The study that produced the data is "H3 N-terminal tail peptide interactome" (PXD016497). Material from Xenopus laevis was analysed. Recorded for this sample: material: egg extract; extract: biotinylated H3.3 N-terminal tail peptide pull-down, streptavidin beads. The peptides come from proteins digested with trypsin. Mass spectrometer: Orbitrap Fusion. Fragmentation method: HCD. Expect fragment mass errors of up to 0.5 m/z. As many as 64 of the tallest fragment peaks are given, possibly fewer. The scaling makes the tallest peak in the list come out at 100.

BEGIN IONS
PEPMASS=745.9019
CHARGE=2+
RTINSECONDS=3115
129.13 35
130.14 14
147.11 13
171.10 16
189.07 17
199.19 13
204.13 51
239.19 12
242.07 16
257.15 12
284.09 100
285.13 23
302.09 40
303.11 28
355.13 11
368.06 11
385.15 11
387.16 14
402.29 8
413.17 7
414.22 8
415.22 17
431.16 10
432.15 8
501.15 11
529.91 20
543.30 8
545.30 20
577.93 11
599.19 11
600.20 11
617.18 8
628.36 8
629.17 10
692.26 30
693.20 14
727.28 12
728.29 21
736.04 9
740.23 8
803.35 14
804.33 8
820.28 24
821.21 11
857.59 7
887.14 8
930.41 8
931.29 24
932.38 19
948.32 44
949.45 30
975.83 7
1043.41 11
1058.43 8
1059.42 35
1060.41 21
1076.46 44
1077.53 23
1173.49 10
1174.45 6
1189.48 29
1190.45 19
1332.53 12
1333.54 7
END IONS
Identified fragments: 129.13 (y1-H2O) | 147.11 (y1) | 171.10 (b2-H2O) | 189.07 (b2) | 204.13 (y2) | 284.09 (b3-H2O) | 302.09 (b3) | 387.16 (a4) | 413.17 (y4-H2O) | 414.22 (y4-NH3) | 415.22 (b4) | 431.16 (y4) | 543.30 (b5) | 545.30 (y5) | 692.26 (y6) | 693.20 (y6 M+1) | 803.35 (y7-NH3) | 804.33 (y7-NH3 M+1) | 820.28 (y7) | 821.21 (y7 M+1) | 931.29 (y8-NH3) | 948.32 (y8) | 949.45 (y8 M+1) | 1043.41 (b9-NH3) | 1059.42 (y9-NH3) | 1076.46 (y9) | 1077.53 (y9 M+1) | 1189.48 (y10) | 1190.45 (y10 M+1)
Candidate: STLLQQQFNQVGK
Certainty: firm, 99%
Chemical formula: C65H107N19O21 | Theoretical neutral mass: 1489.7889 Da | Mass error: +0.2 ppm | Cleavages seen: 10 of 12 | Observed mass: 1489.789 Da